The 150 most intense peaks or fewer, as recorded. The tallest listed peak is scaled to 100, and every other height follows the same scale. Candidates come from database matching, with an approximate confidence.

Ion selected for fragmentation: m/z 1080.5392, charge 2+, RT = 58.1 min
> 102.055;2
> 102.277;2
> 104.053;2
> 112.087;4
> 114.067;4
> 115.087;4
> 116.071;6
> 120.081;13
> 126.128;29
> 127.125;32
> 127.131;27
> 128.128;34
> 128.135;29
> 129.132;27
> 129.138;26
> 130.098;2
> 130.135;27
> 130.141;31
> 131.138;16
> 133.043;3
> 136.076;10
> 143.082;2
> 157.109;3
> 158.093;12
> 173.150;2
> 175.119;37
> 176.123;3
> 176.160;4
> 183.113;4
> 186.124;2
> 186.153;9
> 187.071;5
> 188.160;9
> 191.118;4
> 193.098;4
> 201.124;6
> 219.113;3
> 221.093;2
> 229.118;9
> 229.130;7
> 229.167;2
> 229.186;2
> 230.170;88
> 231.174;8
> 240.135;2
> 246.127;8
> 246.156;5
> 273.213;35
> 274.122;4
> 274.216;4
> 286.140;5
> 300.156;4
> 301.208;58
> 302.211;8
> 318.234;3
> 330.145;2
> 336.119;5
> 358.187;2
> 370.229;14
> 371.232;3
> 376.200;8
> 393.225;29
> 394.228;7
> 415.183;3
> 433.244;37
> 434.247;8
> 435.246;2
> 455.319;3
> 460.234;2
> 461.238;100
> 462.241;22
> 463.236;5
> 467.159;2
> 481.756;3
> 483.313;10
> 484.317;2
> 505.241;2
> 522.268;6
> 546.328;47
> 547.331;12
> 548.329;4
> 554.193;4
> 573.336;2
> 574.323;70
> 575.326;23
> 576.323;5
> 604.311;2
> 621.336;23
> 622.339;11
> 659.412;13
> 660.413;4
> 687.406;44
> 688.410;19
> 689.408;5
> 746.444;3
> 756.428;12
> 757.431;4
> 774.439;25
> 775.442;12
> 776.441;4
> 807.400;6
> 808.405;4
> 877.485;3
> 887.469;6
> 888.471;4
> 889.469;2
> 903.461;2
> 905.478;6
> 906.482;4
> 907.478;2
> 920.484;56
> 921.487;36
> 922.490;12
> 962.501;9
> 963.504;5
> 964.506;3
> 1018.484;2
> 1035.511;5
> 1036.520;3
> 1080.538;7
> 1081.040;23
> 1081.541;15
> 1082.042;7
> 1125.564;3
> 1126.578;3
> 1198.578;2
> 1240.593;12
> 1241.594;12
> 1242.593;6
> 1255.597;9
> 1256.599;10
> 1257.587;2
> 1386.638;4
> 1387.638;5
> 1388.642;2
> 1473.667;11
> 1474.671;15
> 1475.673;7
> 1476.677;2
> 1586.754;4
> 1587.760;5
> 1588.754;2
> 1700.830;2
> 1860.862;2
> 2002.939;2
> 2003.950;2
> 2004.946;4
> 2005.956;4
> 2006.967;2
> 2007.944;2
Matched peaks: 175.12 y1 +R | 246.16 y2 +A | 393.23 y3 +F | 522.27 y4 +E | 621.34 y5 +V | 807.40 y7 +GE | 920.48 y8 +L | 1035.51 y9 +D | 1198.58 y10 +Y | 1255.60 y11 +G | 1386.64 y12 +M | 1473.67 y13 +S | 1586.75 y14 +I | 301.21 b1 +[TMT6plex]-A | 461.24 b2 +C[Carbamidomethyl] | 574.32 b3 +L | 687.41 b4 +I | 774.44 b5 +S | 905.48 b6 +M | 962.50 b7 +G | 1125.56 b8 +Y | 1240.59 b9 +D | 157.11 y1-H2O | 158.09 y1-NH3 | 229.13 y2-NH3 | 376.20 y3-NH3 | 505.24 y4-NH3 | 604.31 y5-NH3 | 903.46 y8-NH3 | 1018.48 y9-NH3 | 756.43 b5-H2O | 887.47 b6-H2O | 273.21 a1 | 433.24 a2 | 546.33 a3 | 659.41 a4 | 746.44 a5 | 877.49 a6 | 1080.54 precursor++ | 183.11 int IS-H2O | 187.07 int GE | 191.12 int FA-CO | 193.10 int GY-CO | 201.12 int IS | 219.11 int FA | 221.09 int GY | 229.12 int DL | 246.13 int C[Carbamidomethyl]L-CO | 274.12 int C[Carbamidomethyl]L | 286.14 int DLG | 300.16 int LGE | 336.12 int GYD | 415.18 int DLGE | 467.16 int MGYD | 102.06 E immonium | 104.05 M immonium | 112.09 R-NH3 immonium | 120.08 F immonium | 133.04 C(cam) immonium | 136.08 Y immonium | 230.17 intact tag | 126.13 reporter ion | 127.13 reporter ion | 127.13 reporter ion | 128.13 reporter ion | 128.14 reporter ion | 129.13 reporter ion | 129.14 reporter ion | 130.14 reporter ion | 130.14 reporter ion | 131.14 reporter ion | 176.12 y1 iso1 | 231.17 intact tag iso1 | 274.22 a1 iso1 | 302.21 b1 iso1 | 394.23 y3 iso1 | 434.25 a2 iso1 | 435.25 a2 iso2 | 462.24 b2 iso1 | 547.33 a3 iso1 | 548.33 a3 iso2 | 575.33 b3 iso1 | 622.34 y5 iso1 | 660.41 a4 iso1 | 688.41 b4 iso1 | 689.41 b4 iso2 | 757.43 b5-H2O iso1 | 775.44 b5 iso1 | 776.44 b5 iso2 | 808.41 y7 iso1 | 888.47 b6-H2O iso1 | 889.47 b6-H2O iso2 | 906.48 b6 iso1 | 907.48 b6 iso2 | 921.49 y8 iso1 | 922.49 y8 iso2 | 963.50 b7 iso1 | 964.51 b7 iso2 | 1036.52 y9 iso1 | 1126.58 b8 iso1 | 1241.59 b9 iso1 | 1242.59 b9 iso2 | 1256.60 y11 iso1 | 1387.64 y12 iso1 | 1388.64 y12 iso2 | 1474.67 y13 iso1 | 1475.67 y13 iso2 | 1476.68 y13 iso3 | 1587.76 y14 iso1 | 1588.75 y14 iso2
Best match: [TMT6plex]-AC[Carbamidomethyl]LISMGYDLGEVEFAR
Match probability: 0.99
Also possible: n/a
Mods: a TMT 6/10/11-plex tag on the N-terminus and carbamidomethylation on C2
Molecular formula: C92[13C]4H151N22[15N]O29S2
Mass error: +2.1 ppm
Explained intensity: 89%
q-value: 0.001

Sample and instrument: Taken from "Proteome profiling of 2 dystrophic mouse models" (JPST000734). In terms of species, the sample is from Mus musculus. Experimental condition: strain: C57BL/6 background; material: tibialis anterior muscle; health: mixed: healthy and Duchenne muscular dystrophy models; multiplexed genotypes: wild type, mdx, mdx52 (3 mice each); fraction: IEF fraction 26. Digestion of the proteins employed trypsin. Recorded with HCD fragmentation (instrument: Q Exactive).